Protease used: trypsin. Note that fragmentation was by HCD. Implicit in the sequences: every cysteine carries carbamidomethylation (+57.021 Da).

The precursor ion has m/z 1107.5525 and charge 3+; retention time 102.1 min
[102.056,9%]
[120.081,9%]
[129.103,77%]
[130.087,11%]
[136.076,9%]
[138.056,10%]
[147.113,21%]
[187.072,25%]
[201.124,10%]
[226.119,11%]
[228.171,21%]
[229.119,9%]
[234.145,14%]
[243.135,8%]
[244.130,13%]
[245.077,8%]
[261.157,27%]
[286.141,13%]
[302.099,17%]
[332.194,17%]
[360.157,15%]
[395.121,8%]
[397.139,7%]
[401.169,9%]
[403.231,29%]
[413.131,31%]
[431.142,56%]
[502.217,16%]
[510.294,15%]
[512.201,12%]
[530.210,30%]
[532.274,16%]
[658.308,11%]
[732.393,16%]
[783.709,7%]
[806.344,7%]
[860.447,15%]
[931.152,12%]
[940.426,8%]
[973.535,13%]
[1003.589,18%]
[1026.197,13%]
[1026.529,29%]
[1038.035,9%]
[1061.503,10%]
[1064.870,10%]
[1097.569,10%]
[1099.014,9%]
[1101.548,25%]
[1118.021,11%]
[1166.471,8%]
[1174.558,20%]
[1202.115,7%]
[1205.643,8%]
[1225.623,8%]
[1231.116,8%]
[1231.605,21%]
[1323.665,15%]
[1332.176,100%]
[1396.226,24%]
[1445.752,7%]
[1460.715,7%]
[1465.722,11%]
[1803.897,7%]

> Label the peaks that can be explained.
147.11 = y1 +K | 261.16 = y2 +N | 332.19 = y3 +A | 403.23 = y4 +A | 532.27 = y5 +E | 732.39 = y7 +SL | 860.45 = y8 +Q | 973.54 = y9 +I | 1202.12 = y21^2 | 1332.18 = y23^2 +PY | 1396.23 = y24^2 +K | 1445.75 = y25^2 +V | 1026.20 = y27^3 +GE | 245.08 = b2 +EN(deam) | 302.10 = b3 +G | 431.14 = b4 +E | 530.21 = b5 +V | 658.31 = b6 +K | 940.43 = b16^2 | 1118.02 = b19^2 +LQN | 1174.56 = b20^2 +L | 1231.12 = b21^2 +I | 129.10 = y1-H2O | 130.09 = y1-NH3 | 244.13 = y2-NH3 | 1323.67 = y23-NH3^2 | 413.13 = b4-H2O | 512.20 = b5-H2O | 102.06 = a1 | 502.22 = a5 | 1101.55 = p-H2O^3 | 187.07 = int(GE) | 201.12 = int(SI) | 228.17 = int(VK) | 229.12 = int(EV) | 243.14 = int(IE) | 286.14 = int(GEV) | 401.17 = int(N(deam)GEV) | 136.08 = Y immonium | 1026.53 = y27^3 13C

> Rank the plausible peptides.
EN(deam)GEVKPYSIEMSREELQNLIQSLEAANK
ID confidence: very strong, 99%
Next best: -